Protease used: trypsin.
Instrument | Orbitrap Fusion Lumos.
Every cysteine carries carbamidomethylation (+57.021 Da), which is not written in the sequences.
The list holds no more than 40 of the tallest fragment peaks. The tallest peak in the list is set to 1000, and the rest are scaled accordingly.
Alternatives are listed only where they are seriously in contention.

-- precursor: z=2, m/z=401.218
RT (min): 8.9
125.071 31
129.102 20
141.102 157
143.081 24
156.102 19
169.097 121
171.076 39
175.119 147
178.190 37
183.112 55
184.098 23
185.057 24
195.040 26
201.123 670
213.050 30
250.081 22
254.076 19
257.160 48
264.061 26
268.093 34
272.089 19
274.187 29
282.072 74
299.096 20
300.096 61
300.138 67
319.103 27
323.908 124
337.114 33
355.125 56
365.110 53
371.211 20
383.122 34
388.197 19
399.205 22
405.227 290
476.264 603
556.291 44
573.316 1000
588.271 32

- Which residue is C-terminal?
  R = arginine.

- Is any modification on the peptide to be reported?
  None to report.

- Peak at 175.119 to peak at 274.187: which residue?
  A residue mass of 99.068, that of valine (V), matches the observed gap of 99.068.

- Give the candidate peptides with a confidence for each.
    DLPAMVR	98%

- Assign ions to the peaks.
  175.12 (y1) | 274.19 (y2) | 405.23 (y3) | 476.26 (y4) | 573.32 (y5) | 257.16 (y2-NH3) | 388.20 (y3-NH3) | 556.29 (y5-NH3) | 201.12 (a2) | 141.10 (internal PA-CO) | 169.10 (internal PA) | 300.14 (internal PAM) | 399.21 (internal PAMV)